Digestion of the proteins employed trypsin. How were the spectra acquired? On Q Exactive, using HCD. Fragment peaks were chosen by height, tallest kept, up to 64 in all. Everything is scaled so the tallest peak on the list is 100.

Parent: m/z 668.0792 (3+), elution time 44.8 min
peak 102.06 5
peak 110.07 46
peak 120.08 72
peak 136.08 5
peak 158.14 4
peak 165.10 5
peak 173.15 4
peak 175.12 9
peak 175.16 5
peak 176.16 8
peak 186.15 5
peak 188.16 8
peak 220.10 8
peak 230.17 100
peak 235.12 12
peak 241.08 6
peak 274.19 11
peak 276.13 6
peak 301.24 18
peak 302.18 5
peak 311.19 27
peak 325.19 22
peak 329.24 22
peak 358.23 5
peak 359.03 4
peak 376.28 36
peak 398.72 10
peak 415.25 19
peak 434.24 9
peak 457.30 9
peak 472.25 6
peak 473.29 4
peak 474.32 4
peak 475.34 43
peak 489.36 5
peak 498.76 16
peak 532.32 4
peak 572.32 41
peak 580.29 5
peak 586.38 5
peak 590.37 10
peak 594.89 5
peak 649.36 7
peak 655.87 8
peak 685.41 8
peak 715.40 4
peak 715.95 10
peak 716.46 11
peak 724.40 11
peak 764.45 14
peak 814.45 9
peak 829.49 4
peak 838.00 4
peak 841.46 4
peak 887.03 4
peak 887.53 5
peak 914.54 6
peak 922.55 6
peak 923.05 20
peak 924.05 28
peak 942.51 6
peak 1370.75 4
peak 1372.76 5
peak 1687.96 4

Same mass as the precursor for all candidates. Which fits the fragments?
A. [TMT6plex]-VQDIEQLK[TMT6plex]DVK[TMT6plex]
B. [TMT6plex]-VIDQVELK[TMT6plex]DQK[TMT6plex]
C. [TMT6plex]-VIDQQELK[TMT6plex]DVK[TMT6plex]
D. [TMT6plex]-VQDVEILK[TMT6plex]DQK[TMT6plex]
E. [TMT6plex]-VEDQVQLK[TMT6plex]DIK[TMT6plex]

Final answer: A, [TMT6plex]-VQDIEQLK[TMT6plex]DVK[TMT6plex]. Matched ions (b and y): 13 for A, 3 for B, 8 for C, 5 for D and 3 for E.

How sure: 0.99
Peak identities: 102.06 (Imm-E), 230.17 (cleaved tag), 301.24 (a1), 329.24 (b1), 376.28 (y1), 457.30 (b2), 474.32 (y4(2+)), 475.34 (y2), 572.32 (b3), 586.38 (y6-NH3(2+)), 590.37 (y3), 594.89 (y6(2+)), 685.41 (b4), 715.95 (y8(2+)), 716.46 (y8(2+) 13C), 764.45 (b9(2+)), 814.45 (b5), 942.51 (b6)